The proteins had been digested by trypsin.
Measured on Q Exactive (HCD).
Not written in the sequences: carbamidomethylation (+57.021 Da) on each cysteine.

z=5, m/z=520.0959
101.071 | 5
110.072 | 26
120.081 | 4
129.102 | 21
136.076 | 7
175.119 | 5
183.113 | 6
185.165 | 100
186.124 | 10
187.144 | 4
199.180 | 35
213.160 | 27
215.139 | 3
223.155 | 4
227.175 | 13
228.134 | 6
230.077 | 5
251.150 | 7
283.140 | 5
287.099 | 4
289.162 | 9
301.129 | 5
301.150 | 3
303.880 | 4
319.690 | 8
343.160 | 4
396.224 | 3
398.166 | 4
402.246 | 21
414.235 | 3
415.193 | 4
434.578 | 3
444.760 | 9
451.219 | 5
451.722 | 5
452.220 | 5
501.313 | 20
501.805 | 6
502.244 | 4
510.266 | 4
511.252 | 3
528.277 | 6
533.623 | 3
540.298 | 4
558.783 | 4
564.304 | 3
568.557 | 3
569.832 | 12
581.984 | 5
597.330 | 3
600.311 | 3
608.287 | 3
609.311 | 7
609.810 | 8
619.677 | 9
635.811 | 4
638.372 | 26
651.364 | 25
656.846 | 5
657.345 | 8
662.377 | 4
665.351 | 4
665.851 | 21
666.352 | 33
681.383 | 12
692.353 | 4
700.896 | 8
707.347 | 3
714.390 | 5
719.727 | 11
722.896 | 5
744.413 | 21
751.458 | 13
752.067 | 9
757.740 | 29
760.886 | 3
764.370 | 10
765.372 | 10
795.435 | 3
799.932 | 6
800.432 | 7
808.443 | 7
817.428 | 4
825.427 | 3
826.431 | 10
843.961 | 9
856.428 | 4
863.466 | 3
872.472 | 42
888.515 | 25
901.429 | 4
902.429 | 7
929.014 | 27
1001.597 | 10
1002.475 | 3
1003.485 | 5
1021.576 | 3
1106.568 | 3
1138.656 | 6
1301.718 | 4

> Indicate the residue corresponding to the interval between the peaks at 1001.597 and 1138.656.
gap=137.059; residue=histidine (H); residue mass=137.059

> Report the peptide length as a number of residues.
The peptide has 24 residues.

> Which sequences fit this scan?
LVINDGKLGAQSVYHLHIHVLGGR (confident, 99%)

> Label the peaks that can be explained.
175.119 y(1)+; 289.162 y(3)+; 402.246 y(4)+; 501.313 y(5)+; 638.372 y(6)+; 319.690 y(6)++; 751.458 y(7)+; 888.515 y(8)+; 444.760 y(8)++; 1001.597 y(9)+; 1138.656 y(10)+; 569.832 y(10)++; 1301.718 y(11)+; 651.364 y(11)++; 434.578 y(11)+++; 700.896 y(12)++; 744.413 y(13)++; 808.443 y(14)++; 843.961 y(15)++; 872.472 y(16)++; 581.984 y(16)+++; 929.014 y(17)++; 619.677 y(17)+++; 662.377 y(18)+++; 1021.576 y(19)++; 681.383 y(19)+++; 719.727 y(20)+++; 757.740 y(21)+++; 795.435 y(22)+++; 213.160 b(2)+; 799.932 y(14)-NH3++; 863.466 y(16)-H2O++; 185.165 a(2)+; 186.124 int(GK); 223.155 int(HL-CO); 228.134 int(IN); 230.077 int(ND); 251.150 int(HL); 287.099 int(NDG); 301.129 int(YH); 301.150 int(DGK); 343.160 int(IND); 414.235 int(DGKL); 415.193 int(NDGK); 101.071 Q immonium; 110.072 H immonium; 136.076 Y immonium; 800.432 y(14)-NH3++ isotope
Another precursor seems to contribute: LILTLTHGTAVCTR (3+, m/z 519.29): 227.175 b(2)+; 707.347 y(6)+; 764.370 y(7)+; 901.429 y(8)+; 1002.475 y(9)+